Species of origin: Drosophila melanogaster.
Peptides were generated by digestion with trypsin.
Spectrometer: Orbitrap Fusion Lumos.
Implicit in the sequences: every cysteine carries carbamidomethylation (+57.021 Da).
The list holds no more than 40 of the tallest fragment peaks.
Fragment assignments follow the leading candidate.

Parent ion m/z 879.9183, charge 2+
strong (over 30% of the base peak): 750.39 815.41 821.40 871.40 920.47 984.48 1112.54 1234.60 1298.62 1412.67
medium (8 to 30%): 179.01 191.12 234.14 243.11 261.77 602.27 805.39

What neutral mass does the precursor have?
1757.822 Da = 2 × (m/z − 1.00728).

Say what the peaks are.
234.14 y2, 750.39 y6, 821.40 y7, 984.48 y8, 1112.54 y9, 1298.62 y10, 1412.67 y11, 191.12 a2, 871.40 parent-NH3(2+), 243.11 internal-QN

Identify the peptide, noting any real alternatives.
AFQNWQYAQM[+15.9949]QLSK
Estimated confidence: 99%

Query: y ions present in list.
y2, y6, y7, y8, y9, y10 and y11.

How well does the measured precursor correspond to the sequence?
Error in ppm: +1.4 (calculated m/z 879.9170).

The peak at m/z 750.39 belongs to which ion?
m/z 750.39 is y6: the last 6 residues (QMQLSK), charge 1+.

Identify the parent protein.
RE32163p (Snx1, Q8MS29), residues 352 to 365.